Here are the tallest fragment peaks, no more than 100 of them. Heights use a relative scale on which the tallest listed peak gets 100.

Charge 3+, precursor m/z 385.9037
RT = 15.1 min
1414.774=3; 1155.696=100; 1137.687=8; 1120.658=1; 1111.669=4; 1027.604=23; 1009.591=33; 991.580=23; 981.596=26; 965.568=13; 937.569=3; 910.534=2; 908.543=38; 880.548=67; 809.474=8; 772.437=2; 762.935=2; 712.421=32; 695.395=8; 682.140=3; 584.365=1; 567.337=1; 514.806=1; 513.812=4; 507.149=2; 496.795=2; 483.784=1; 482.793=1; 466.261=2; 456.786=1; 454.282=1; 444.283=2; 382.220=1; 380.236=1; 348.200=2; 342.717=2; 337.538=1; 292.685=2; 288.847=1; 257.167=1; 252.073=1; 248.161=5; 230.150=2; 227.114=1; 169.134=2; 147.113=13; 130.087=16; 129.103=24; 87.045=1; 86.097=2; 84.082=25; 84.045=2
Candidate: SRLRAQPVTK
Posterior probability: 0.99
Modifications: none | Molecular formula: C49H90N18O14 | Calculated monoisotopic mass: 1154.6884 Da | Bond coverage: 7 of 9 | Neutral mass: 1154.689 Da | Order not shown by the fragments: S1-R2, L3-R4
Fragment annotation:
ion	m/z
immonium Q-NH3	84.045
immonium K-NH3	84.082
immonium L/I	86.097
y1-H2O+	129.103
y1-NH3+	130.087
y1+	147.113
b2-NH3+	227.114
y2-H2O+	230.150
y2+	248.161
b4++	257.167
b5++	292.685
b6-NH3++	348.200
y4+	444.283
y8++	456.786
b5-NH3+	567.337
b5+	584.365
b6-NH3+	695.395
b6+	712.421
b7+	809.474
a8+	880.548
b8+	908.543
a9+	981.596
b9-H2O+	991.580
b9+	1009.591
p+	1155.696

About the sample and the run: The biological source of the sample is Homo sapiens. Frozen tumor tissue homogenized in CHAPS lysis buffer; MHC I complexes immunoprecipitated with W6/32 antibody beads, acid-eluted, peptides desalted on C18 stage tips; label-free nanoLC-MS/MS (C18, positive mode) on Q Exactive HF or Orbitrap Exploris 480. Conditions of this sample: material: lung tumor tissue; clinical group: non-small cell lung carcinoma; extract: MHC class I immunoprecipitation (W6/32), eluted peptides. Digestion enzyme: none used.